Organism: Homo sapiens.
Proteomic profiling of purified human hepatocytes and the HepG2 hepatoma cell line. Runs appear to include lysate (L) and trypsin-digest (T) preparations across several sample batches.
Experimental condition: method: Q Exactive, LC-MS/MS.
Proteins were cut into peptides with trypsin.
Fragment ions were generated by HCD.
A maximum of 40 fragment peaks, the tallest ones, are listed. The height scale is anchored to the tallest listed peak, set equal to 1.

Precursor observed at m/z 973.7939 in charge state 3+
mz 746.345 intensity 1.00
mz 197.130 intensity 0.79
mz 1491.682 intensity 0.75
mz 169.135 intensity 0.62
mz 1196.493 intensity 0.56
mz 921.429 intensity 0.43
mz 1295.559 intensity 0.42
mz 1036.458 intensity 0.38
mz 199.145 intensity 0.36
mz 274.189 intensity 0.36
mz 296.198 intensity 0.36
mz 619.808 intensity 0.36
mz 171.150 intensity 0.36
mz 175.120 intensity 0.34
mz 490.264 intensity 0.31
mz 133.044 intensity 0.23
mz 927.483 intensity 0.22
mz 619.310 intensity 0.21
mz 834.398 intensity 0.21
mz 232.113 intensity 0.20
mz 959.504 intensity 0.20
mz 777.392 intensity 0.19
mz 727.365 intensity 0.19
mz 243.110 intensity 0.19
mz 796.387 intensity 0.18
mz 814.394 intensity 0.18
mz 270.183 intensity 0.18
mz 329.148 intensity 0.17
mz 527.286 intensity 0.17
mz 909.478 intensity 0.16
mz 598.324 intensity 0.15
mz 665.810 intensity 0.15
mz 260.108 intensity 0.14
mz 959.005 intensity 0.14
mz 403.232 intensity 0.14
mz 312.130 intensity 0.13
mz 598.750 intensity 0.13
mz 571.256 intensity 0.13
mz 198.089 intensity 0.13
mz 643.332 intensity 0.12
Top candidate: VVAQEAQ[Deamidated]SLGGQC[Carbamidomethyl]VPVVC[Carbamidomethyl]DSSQESEVR (confidence 98%)
Modified residues: deamidation on Q7, carbamidomethylation on C13 and carbamidomethylation on C18
Elemental formula: C118H195N35O47S2
Calculated monoisotopic mass: 2918.3386 Da
Bond coverage: 18 of 26
Species: Homo sapiens
Precursor neutral mass: 2918.360 Da
Fragment annotation:
mz,ion
133.044,imm C(cam)
169.135,int(VP-CO)
171.150,a2
175.120,y1
197.130,int(VP)
199.145,b2
232.113,int(C[Carbamidomethyl]V-CO)
243.110,int(GGQ)
260.108,int(C[Carbamidomethyl]V)
270.183,b3
274.189,y2
296.198,int(VPV)
329.148,int(AQE)
403.232,y3
490.264,y4
527.286,b5
571.256,int(PVVC[Carbamidomethyl]D)
598.324,b6
598.750,y10²⁺
619.310,y5
727.365,b7
746.345,y13²⁺
796.387,b8-H2O
814.394,b8
834.398,y7
909.478,b9-H2O
921.429,y8
927.483,b9
1036.458,y9
1196.493,y10
1295.559,y11
1491.682,y13